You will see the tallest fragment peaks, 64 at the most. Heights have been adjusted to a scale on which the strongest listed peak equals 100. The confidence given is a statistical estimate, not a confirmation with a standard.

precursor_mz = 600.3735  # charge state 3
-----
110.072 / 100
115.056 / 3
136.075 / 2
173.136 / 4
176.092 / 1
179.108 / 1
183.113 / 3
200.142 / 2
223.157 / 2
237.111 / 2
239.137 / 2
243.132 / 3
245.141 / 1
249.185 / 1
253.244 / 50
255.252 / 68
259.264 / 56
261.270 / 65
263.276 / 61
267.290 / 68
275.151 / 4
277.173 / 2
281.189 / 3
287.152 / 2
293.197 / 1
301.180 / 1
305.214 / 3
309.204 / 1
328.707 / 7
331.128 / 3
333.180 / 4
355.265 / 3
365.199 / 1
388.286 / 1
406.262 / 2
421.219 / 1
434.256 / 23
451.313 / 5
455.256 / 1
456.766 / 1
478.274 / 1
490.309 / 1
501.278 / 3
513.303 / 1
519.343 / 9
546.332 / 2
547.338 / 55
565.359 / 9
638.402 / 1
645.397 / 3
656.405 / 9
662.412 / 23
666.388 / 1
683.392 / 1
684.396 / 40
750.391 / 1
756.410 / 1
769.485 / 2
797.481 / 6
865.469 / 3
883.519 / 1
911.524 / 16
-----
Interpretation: [TMTpro]-ELHINIIPNK[TMTpro]
Est. probability: 50%
Not ruled out: [TMTpro]-ELHINLIPNK[TMTpro] (confidence 50%)
Leucine and isoleucine cannot be told apart here.
Assignments (top candidate): 451.313 y1; 565.359 y2; 662.412 y3; 434.256 b1; 547.338 b2; 684.396 b3; 797.481 b4; 911.524 b5; 666.388 b3-H2O; 406.262 a1; 519.343 a2; 656.405 a3; 769.485 a4; 478.274 internal-LHIN; 110.072 imm H; 305.214 whole tag

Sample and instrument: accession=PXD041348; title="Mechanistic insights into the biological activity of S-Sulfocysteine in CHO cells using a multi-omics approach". The sample originates from Cricetulus griseus. Sample details: run type: fraction series; strain: CHO-K1 GS; material: cells; extract: tryptic peptides, high pH reversed-phase fraction; fraction: fraction 4. Digestion enzyme: trypsin. Source instrument: timsTOF Pro.